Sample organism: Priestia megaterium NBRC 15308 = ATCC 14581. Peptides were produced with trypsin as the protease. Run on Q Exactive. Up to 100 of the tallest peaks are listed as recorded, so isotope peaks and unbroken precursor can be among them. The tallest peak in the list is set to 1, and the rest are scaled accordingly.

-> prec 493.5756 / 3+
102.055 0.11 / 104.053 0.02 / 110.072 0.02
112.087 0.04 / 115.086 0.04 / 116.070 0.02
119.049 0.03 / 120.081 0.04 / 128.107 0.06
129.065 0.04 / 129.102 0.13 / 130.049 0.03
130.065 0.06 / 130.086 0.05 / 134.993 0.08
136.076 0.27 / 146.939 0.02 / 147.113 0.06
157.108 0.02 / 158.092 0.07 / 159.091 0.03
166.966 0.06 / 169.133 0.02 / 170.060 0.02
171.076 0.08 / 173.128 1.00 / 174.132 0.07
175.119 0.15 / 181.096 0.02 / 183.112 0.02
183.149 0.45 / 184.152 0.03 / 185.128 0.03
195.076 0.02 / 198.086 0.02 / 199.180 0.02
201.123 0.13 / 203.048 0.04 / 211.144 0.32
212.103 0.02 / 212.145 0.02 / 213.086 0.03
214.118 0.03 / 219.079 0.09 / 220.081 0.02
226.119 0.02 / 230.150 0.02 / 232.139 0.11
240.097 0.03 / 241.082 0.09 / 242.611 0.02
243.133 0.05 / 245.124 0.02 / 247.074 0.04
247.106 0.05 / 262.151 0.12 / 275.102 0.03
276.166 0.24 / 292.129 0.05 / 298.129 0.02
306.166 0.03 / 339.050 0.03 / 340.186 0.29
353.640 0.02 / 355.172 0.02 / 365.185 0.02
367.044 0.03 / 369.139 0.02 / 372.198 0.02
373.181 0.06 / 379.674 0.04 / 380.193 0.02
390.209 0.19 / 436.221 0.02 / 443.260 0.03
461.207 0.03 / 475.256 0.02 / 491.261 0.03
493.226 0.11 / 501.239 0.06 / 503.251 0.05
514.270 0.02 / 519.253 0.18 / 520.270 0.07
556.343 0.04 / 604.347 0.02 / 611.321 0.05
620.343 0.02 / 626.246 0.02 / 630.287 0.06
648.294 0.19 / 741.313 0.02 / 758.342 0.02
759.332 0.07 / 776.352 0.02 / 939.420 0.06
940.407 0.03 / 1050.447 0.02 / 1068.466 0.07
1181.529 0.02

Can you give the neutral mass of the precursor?
The m/z less the proton mass (1.00728), all multiplied by 3, is 1477.705 Da.

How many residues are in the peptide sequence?
A total of 12 residues.

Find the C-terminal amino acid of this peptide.
Arginine (R)

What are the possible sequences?
1. SLPLEYQEEQSR, 99%

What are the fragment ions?
102.055 [Imm-E] | 112.087 [Imm-R-NH3] | 136.076 [Imm-Y] | 157.108 [y_1-H2O] | 158.092 [y_1-NH3] | 173.128 [a_2] | 174.132 [a_2 isotope] | 175.119 [y_1] | 183.112 [b_2-H2O] | 183.149 [internal LP-CO] | 184.152 [internal LP-CO isotope] | 201.123 [b_2] | 211.144 [internal LP] | 212.145 [internal LP isotope] | 243.133 [internal LE] | 245.124 [y_2-NH3] | 262.151 [y_2] | 292.129 [internal YQ] | 340.186 [internal PLE] | 372.198 [y_3-H2O] | 373.181 [y_3-NH3] | 379.674 [y_6-H2O(2+)] | 390.209 [y_3] | 461.207 [y_7-H2O(2+)] | 501.239 [y_4-H2O] | 503.251 [internal PLEY] | 519.253 [y_4] | 630.287 [y_5-H2O] | 648.294 [y_5] | 758.342 [y_6-H2O] | 759.332 [y_6-NH3] | 776.352 [y_6] | 939.420 [y_7] | 1050.447 [y_8-H2O] | 1068.466 [y_8]

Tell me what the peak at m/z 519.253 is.
The ion y_4 gives the peak at m/z 519.253; it corresponds to the last 4 residues (EQSR), charge 1+.

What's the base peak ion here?
m/z 173.128 = a_2; the first 2 residues (SL), charge 1+, minus CO.

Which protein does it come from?
Quinol oxidase subunit 3 (qoxC, A0A0B6APE9), residues 8 to 19.